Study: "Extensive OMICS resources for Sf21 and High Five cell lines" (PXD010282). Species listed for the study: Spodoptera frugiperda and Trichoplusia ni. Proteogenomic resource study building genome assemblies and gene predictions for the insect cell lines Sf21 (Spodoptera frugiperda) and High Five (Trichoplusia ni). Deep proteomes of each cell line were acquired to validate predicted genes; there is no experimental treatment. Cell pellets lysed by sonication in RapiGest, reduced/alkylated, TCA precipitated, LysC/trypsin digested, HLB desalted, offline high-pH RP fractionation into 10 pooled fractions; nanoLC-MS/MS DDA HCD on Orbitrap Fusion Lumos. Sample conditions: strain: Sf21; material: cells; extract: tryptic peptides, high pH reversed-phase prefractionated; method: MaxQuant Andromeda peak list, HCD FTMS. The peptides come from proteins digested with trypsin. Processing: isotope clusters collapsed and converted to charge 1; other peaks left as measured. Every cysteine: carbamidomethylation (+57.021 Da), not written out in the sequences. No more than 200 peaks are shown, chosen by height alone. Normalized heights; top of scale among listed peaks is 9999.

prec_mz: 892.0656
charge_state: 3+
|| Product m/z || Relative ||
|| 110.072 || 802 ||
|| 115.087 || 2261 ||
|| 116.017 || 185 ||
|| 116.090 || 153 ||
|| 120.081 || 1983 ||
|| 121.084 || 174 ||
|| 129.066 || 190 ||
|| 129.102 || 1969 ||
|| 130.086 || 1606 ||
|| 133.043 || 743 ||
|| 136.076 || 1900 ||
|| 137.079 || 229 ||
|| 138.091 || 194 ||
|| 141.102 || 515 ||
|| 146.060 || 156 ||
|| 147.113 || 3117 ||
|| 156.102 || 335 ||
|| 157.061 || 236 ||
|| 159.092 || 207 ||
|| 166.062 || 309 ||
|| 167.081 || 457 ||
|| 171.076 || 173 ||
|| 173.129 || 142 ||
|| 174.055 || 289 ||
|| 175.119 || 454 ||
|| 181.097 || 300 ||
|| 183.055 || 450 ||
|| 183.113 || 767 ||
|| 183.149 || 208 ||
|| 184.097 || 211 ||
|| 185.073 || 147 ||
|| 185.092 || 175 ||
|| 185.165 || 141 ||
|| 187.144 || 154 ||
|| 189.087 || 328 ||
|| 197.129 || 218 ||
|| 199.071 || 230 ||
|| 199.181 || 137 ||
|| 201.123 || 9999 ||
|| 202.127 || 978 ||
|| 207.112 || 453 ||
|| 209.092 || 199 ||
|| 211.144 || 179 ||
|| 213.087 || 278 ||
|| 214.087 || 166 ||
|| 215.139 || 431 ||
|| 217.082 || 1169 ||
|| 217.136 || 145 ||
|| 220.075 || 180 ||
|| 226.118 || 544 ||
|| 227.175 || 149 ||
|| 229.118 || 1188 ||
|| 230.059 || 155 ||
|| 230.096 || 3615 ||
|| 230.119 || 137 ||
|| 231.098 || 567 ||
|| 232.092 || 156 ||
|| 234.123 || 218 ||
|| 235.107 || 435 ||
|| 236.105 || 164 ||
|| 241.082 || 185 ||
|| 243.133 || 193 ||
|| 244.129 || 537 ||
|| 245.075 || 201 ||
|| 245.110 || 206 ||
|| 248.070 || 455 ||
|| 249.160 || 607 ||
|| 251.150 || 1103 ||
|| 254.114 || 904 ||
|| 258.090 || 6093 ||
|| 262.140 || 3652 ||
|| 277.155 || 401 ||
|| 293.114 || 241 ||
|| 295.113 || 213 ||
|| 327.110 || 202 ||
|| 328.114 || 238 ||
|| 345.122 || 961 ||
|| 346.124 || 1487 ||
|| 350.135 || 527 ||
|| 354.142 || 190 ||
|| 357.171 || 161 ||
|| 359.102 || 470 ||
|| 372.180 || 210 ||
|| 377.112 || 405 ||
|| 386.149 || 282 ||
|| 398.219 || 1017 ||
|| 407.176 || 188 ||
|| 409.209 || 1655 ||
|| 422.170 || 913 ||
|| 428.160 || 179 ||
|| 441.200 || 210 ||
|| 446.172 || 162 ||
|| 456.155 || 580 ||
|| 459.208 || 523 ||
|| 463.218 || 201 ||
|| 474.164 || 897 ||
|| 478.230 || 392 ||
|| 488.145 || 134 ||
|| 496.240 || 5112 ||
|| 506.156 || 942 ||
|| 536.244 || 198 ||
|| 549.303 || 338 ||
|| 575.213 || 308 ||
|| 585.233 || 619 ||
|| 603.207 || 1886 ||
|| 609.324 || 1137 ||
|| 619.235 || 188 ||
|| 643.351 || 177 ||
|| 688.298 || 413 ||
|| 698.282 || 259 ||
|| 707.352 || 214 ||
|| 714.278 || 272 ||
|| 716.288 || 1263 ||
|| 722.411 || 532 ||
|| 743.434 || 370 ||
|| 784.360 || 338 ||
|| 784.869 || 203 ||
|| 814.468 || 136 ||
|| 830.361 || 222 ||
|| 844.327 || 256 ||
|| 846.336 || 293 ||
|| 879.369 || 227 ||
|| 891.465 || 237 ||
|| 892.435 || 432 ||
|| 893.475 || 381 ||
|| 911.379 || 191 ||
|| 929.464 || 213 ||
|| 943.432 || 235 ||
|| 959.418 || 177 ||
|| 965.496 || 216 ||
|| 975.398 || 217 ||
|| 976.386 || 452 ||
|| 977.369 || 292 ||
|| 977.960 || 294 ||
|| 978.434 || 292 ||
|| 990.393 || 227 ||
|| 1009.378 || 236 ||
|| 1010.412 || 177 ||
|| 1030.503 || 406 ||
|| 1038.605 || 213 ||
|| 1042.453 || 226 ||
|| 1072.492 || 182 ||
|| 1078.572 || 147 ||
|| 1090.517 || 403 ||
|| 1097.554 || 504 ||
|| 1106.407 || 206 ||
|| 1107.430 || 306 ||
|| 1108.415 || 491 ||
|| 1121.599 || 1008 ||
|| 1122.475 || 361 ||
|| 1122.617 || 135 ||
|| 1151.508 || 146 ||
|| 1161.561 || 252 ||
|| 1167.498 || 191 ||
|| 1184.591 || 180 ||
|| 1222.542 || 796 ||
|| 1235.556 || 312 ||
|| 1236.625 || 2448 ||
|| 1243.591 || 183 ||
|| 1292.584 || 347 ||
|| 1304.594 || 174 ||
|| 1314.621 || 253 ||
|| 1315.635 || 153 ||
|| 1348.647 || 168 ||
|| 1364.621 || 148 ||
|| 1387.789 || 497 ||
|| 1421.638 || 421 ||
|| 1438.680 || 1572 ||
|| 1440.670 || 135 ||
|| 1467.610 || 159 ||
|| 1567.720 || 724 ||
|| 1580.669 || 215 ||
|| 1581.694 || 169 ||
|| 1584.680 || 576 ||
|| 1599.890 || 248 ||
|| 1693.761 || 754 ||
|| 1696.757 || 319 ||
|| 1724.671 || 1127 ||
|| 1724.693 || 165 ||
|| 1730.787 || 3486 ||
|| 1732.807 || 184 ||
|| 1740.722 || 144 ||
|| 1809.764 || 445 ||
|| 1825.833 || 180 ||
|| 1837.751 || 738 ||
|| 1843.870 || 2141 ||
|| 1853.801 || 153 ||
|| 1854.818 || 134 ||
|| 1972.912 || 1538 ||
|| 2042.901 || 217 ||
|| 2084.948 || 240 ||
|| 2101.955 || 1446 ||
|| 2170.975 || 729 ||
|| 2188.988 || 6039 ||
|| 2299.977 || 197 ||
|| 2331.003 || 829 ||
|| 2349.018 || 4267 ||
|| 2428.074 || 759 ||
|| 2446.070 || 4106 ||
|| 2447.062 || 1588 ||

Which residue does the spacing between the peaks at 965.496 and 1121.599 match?
Spacing 156.103 -> arginine (R), residue mass 156.101.

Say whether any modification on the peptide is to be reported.
Negative.

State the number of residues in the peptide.
22 amino acid residues.

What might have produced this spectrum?
- DLPCSEEIYESDDRNELISFDK (99%)

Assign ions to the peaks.
120.081 = immonium F, 121.084 = immonium F 13C, 129.102 = y1-H2O+, 130.086 = y1-NH3+, 133.043 = immonium C(cam), 136.076 = immonium Y, 137.079 = immonium Y 13C, 147.113 = y1+, 183.149 = int LP-CO, 189.087 = int SE-CO, 199.071 = int SE-H2O, 199.181 = int LI-CO, 201.123 = a2+, 202.127 = a2+ 13C, 207.112 = int SF-CO, 211.144 = int LP, 215.139 = int EI-CO, 217.082 = int SE, 220.075 = int CS-CO, 227.175 = int LI, 229.118 = b2+, 230.059 = int CS-H2O, 230.096 = int PC-CO, 231.098 = int PC-CO 13C, 235.107 = int SF, 243.133 = int EI, 244.129 = y2-H2O+, 245.110 = y2-NH3+, 248.070 = int CS, 249.160 = int IY-CO, 258.090 = int PC, 262.140 = y2+, 277.155 = int IY, 293.114 = int YE, 327.110 = int PCS-H2O, 328.114 = int SEE-H2O, 345.122 = int PCS, 346.124 = int SEE, 350.135 = int SFD, 359.102 = int CSE-H2O, 377.112 = int CSE, 409.209 = y3+, 459.208 = int SEEI, 463.218 = int ISFD, 474.164 = int PCSE, 478.230 = y4-H2O+, 496.240 = y4+, 506.156 = int CSEE, 603.207 = int PCSEE, 609.324 = y5+, 716.288 = int PCSEEI, 722.411 = y6+, 784.360 = y13++, 965.496 = y8+, 977.960 = y16-H2O++, 1121.599 = y9+, 1236.625 = y10+, 1438.680 = y12+, 1567.720 = y13+, 1730.787 = y14+, 1843.870 = y15+, 1972.912 = y16+, 2084.948 = y17-NH3+, 2101.955 = y17+, 2170.975 = y18-H2O+, 2188.988 = y18+, 2331.003 = y19-H2O+, 2349.018 = y19+, 2428.074 = y20-H2O+, 2446.070 = y20+, 2447.062 = y20+ 13C

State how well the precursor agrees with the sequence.
That is an error of -0.1 ppm, since the calculated m/z is 892.0657.